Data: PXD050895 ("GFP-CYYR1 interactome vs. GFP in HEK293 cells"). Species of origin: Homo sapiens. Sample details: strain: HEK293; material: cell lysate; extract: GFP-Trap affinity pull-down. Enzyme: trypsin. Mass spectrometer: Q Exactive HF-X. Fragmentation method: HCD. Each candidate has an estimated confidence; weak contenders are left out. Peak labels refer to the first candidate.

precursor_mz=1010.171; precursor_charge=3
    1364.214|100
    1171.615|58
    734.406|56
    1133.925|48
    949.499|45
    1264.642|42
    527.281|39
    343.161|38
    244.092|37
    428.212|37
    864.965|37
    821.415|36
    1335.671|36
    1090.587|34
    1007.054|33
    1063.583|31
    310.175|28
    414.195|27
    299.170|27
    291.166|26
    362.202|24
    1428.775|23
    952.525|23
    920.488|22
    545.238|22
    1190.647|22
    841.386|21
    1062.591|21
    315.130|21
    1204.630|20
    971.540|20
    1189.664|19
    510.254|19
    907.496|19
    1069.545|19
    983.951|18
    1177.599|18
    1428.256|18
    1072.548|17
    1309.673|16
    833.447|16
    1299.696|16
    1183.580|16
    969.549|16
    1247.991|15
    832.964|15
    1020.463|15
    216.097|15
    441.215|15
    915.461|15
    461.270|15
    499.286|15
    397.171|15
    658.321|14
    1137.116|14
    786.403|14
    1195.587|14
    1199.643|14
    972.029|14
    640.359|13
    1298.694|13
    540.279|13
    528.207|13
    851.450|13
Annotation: 310.175 (y_2), 734.406 (y_6), 949.499 (y_8), 1062.591 (y_9), 1177.599 (y_10), 1264.642 (y_11), 1335.671 (y_12), 1020.463 (b_10), 983.951 (b_19^2)
Peptide: TPDGQGLSTYKELCSLASDLSQPDLVYK
Match probability: 90%
Formula: C132H210N32O47S
Calculated monoisotopic mass: 3027.4747 Da
Protein match: Proteasome adapter and scaffold protein ECM29 (ECPAS, Q5VYK3)